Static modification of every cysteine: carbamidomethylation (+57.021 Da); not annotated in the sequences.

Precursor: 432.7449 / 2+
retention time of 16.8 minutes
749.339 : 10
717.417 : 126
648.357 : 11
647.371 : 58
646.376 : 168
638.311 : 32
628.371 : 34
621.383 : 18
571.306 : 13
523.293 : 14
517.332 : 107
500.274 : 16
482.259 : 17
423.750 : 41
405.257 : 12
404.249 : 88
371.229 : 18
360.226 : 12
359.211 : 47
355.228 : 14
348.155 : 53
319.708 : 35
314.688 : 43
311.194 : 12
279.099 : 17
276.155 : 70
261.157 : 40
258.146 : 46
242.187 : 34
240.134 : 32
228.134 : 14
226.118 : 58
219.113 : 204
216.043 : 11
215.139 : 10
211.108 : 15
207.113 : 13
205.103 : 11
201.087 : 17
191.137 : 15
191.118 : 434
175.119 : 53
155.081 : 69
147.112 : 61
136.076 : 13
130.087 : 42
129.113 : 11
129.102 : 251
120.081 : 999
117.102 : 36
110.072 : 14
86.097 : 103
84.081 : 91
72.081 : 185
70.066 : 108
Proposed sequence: FAEIKEK
Certainty: 99%
Mods: none | Elemental formula: C40H65N9O12 | Theoretical neutral mass: 863.4753 Da | Explained intensity: 75% | Cleavages seen: 6 of 6 | Observed mass: 863.475 Da
Assignments: 120.081 = imm(F), 191.118 = a(2), 129.102 = y(1)-H2O, 219.113 = b(2), 646.376 = y(5), 717.417 = y(6), 517.332 = y(4), 86.097 = imm(L/I), 84.081 = imm(K-NH3), 404.249 = y(3), 276.155 = y(2), 147.112 = y(1), 348.155 = b(3), 359.211 = y(6)++, 258.146 = y(2)-H2O, 314.688 = y(5)-H2O++, 130.087 = y(1)-NH3, 242.187 = IK internal, 628.371 = y(5)-H2O, 371.229 = EIK internal, 201.087 = AE internal, 500.274 = EIKE internal

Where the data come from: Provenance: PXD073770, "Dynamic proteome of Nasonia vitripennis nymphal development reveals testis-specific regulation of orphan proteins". The sample was obtained from Nasonia vitripennis. enzyme=trypsin. The instrument was Q Exactive HF.